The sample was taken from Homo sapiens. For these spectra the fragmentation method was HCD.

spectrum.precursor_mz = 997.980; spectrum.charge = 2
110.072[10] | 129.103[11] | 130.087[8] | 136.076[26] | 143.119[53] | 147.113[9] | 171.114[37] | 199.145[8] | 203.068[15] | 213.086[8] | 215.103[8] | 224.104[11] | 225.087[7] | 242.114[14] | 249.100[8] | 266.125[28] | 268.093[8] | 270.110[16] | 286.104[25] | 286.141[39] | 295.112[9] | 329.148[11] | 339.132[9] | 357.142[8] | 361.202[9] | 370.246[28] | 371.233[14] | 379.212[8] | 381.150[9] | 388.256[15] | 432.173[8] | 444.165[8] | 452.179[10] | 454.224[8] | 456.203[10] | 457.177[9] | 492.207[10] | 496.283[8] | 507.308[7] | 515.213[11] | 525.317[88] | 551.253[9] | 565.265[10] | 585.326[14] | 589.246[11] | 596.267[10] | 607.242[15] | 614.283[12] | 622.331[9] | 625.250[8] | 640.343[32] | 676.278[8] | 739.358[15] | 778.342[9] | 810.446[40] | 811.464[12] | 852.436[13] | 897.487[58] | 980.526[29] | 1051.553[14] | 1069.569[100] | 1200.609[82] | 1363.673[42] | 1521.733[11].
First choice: AVDSTGTYMATSGLDHQLK
Chance of being right: 0.99
Alternatives: nothing close
Modified residues: none; Monoisotopic mass: 1993.9415 Da; Explained intensity: 70%; Backbone bonds with an ion: 12 of 18; Protein: WD repeat-containing protein 46 (WDR46, O15213); Order not fixed by the main ion series: A1-V2, S4-T5, G6-T7, A10-T11, G13-L14, Q17-L18
Ions assigned: 110.072 is imm. H | 129.103 is y1-H2O | 130.087 is y1-NH3 | 136.076 is imm. Y | 143.119 is a2 | 147.113 is y1 | 171.114 is b2 | 203.068 is internal DS | 215.103 is internal VD | 266.125 is internal HQ | 286.141 is b3 | 295.112 is internal YM | 370.246 is y3-H2O | 371.233 is y3-NH3 | 379.212 is internal HQL | 388.256 is y3 | 507.308 is y4-H2O | 525.317 is y4 | 614.283 is b7-H2O | 622.331 is y5-H2O | 640.343 is y5 | 810.446 is y7 | 897.487 is y8 | 980.526 is y9-H2O | 1051.553 is y10-H2O | 1069.569 is y10 | 1200.609 is y11 | 1363.673 is y12 | 1521.733 is y14